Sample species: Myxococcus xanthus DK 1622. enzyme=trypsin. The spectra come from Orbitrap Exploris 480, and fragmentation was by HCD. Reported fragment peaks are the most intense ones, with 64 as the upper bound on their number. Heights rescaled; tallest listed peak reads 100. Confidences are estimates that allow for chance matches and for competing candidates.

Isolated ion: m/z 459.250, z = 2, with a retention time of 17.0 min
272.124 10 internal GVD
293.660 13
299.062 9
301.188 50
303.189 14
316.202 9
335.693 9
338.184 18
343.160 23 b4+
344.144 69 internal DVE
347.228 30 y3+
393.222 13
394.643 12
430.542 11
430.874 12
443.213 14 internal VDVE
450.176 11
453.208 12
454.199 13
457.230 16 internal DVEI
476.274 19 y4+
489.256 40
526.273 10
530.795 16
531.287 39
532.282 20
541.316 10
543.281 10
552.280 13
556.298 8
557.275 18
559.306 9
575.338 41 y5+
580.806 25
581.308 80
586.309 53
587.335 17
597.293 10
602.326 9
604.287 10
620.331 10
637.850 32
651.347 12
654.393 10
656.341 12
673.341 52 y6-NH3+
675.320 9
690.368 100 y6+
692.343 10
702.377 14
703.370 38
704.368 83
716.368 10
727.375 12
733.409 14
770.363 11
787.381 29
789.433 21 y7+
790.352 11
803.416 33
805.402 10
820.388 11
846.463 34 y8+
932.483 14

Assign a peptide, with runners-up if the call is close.
1) AGVDVEIKS - 0.99

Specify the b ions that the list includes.
b4.